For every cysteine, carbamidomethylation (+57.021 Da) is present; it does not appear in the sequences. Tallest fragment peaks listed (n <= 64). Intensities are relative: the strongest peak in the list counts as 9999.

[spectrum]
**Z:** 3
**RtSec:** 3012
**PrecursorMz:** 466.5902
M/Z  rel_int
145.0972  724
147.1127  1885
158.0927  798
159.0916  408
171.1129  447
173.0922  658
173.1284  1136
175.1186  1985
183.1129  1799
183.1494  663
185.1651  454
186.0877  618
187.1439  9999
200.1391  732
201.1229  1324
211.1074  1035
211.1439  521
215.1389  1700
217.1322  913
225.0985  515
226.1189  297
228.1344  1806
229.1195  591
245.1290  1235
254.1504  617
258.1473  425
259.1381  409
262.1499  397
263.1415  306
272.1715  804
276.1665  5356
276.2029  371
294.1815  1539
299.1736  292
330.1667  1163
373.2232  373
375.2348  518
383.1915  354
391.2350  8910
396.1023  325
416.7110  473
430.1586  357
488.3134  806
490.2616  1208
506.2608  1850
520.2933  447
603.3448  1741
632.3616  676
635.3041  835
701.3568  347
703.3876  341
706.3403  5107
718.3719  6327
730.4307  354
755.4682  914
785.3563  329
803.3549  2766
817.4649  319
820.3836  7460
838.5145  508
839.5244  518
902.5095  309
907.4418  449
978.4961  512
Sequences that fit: {"ATVSHM[+15.9949]GPLLLSR": "highly likely, 90%"}
Modified residues: oxidation on M6
Precursor error: -0.6 ppm
Bond coverage: 8 of 12
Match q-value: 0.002
Protein match: ATPase (yjgR, Q1LQA4)
Taxon: Cupriavidus metallidurans
Fragment annotation: y1+ = 175.1186, y2-NH3+ = 245.1290, y7+ = 755.4682, y4+ = 488.3134, y1-NH3+ = 158.0927, a2+ = 145.0972, b2+ = 173.0922, b3-H2O+ = 254.1504, y3+ = 375.2348, y8-CH4SO+ isotope = 839.5244, y8-CH4SO+ = 838.5145, y9++ = 520.2933, y2+ = 262.1499, y8+ = 902.5095
Probable co-eluting peptide: INAEDPFK, 2+, precursor 467.24. Ions: y1+ = 147.1127, b2+ = 228.1344, y2+ = 294.1815, y3+ = 391.2350, y4+ = 506.2608, y5+ = 635.3041, y6+ = 706.3403, y7+ = 820.3836

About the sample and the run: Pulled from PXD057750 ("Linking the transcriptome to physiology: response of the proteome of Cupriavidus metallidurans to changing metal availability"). Derived from Cupriavidus metallidurans CH34. Sample details: medium: Tris-buffered mineral salt medium with sodium gluconate. The peptides come from proteins digested with trypsin. Run on Orbitrap Exploris 480, fragmented with HCD.